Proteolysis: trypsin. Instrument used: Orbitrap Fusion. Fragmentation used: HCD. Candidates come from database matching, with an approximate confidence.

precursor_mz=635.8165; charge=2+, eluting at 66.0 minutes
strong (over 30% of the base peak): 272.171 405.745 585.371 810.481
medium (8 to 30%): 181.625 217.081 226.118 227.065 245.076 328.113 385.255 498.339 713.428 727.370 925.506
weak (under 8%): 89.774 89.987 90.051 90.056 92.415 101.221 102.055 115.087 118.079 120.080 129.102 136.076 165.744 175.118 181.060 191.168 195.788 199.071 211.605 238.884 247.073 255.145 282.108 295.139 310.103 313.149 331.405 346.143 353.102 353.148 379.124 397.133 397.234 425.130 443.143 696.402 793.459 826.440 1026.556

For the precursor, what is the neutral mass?
Take the m/z, subtract 1.00728, multiply what remains by 2, and you get 1269.618 Da.

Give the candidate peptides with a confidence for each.
EDTDPQSLIPR
Estimated confidence: very high

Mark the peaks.
102.055 -> a1, 175.118 -> y1, 217.081 -> a2, 226.118 -> int PQ, 227.065 -> b2-H2O, 245.076 -> b2, 255.145 -> y2-NH3, 272.171 -> y2, 295.139 -> int PQS-H2O, 313.149 -> int PQS, 328.113 -> b3-H2O, 385.255 -> y3, 397.234 -> y7-NH3++, 405.745 -> y7++, 443.143 -> b4-H2O, 498.339 -> y4, 585.371 -> y5, 696.402 -> y6-NH3, 713.428 -> y6, 793.459 -> y7-NH3, 810.481 -> y7, 925.506 -> y8, 1026.556 -> y9

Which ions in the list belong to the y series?
y1, y2, y3, y4, y5, y6, y7, y8 and y9.

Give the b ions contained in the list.
b2.

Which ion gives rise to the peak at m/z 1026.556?
m/z 1026.556 is due to y9, that is, the last 9 residues (TDPQSLIPR), charge 1+.

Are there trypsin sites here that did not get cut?
Zero missed sites.